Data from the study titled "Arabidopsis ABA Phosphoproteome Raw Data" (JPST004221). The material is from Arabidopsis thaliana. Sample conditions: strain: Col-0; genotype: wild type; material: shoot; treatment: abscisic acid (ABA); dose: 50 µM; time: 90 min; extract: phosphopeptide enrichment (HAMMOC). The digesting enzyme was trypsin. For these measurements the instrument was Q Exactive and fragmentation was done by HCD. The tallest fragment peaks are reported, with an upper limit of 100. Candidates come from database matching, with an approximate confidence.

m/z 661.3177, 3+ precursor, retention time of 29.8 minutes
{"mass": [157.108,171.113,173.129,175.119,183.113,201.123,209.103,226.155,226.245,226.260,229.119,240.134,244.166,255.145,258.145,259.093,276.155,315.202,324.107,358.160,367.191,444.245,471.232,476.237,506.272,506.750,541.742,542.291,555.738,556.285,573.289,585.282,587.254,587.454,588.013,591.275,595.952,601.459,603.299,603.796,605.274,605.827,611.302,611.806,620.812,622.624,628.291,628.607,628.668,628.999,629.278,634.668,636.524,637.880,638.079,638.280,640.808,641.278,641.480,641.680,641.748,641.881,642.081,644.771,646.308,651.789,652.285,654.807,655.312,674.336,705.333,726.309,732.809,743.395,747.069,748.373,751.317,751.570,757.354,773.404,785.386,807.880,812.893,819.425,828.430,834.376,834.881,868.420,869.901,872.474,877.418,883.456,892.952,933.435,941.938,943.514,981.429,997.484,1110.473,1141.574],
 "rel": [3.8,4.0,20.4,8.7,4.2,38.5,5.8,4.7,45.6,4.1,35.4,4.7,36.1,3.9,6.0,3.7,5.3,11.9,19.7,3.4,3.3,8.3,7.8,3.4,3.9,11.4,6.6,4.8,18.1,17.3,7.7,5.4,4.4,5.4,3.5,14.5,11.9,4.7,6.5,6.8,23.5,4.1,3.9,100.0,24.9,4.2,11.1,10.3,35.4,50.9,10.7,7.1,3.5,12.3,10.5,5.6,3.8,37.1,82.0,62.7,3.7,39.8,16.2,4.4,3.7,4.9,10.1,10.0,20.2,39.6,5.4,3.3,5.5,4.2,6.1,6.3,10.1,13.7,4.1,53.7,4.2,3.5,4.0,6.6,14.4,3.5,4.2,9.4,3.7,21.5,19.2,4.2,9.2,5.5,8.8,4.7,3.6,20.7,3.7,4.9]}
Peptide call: VEEEKKS[Phospho]EAVVTEEAPK
Confidence in the match: confident
Modifications: phosphorylation on S7
Calculated monoisotopic mass: 1980.9293 Da
Precursor mass error: +1.0 ppm
Bonds covered: 13 of 16
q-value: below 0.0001
Precursor neutral mass: 1980.931 Da
Assignments:
201.12	a2
226.16	y2-H2O
229.12	b2
244.17	y2
315.20	y3
358.16	b3
444.25	y4
471.23	b8-H3PO4 2+
506.75	b9-H3PO4 2+
555.74	b9 2+
556.29	b10-H3PO4 2+
573.29	y5
585.28	y15 3+
605.27	b10 2+
628.29	y16 3+
654.81	b11 2+
655.31	prec-H2O 3+
674.34	y6
705.33	b12 2+
743.40	b6
748.37	y13 2+
773.40	y7
785.39	b14-H3PO4 2+
812.89	y14 2+
828.43	y15-H3PO4 2+
834.38	b14 2+
834.88	b14 2+ M+1
869.90	b15 2+
872.47	y8
877.42	y15 2+
892.95	y16-H3PO4 2+
941.94	y16 2+
943.51	y9
1110.47	b9
1141.57	y11-H3PO4